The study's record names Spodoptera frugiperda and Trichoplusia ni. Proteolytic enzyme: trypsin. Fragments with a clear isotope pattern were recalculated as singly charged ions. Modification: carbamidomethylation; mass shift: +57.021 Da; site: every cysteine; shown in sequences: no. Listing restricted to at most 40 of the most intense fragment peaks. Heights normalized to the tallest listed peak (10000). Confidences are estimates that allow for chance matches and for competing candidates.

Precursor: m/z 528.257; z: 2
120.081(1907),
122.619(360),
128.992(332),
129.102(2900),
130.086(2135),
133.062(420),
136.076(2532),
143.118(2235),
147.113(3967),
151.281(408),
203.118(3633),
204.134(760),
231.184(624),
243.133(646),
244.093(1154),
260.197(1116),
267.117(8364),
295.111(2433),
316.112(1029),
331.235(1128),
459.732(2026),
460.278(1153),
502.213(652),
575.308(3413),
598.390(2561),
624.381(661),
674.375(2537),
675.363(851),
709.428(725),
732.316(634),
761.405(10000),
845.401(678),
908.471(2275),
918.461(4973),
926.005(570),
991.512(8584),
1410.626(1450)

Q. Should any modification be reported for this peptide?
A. Yes, it carries oxidation on M1.

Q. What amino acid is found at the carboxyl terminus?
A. Lysine (K).

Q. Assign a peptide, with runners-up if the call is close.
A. M(ox)FSVDEALK
Chance of being right: 99%
Lower-ranked matches: none close

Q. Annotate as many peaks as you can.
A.
* 120.081 = F immonium
* 129.102 = y1-H2O
* 130.086 = y1-NH3
* 147.113 = y1
* 260.197 = y2
* 267.117 = a2
* 295.111 = b2
* 316.112 = internal-DEA
* 331.235 = y3
* 460.278 = y4
* 575.308 = y5
* 674.375 = y6
* 732.316 = b7-CH4SO
* 761.405 = y7
* 845.401 = b8-CH4SO
* 908.471 = y8

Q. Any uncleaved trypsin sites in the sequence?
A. No missed cleavages.

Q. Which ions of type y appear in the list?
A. y1, y2, y3, y4, y5, y6, y7 and y8.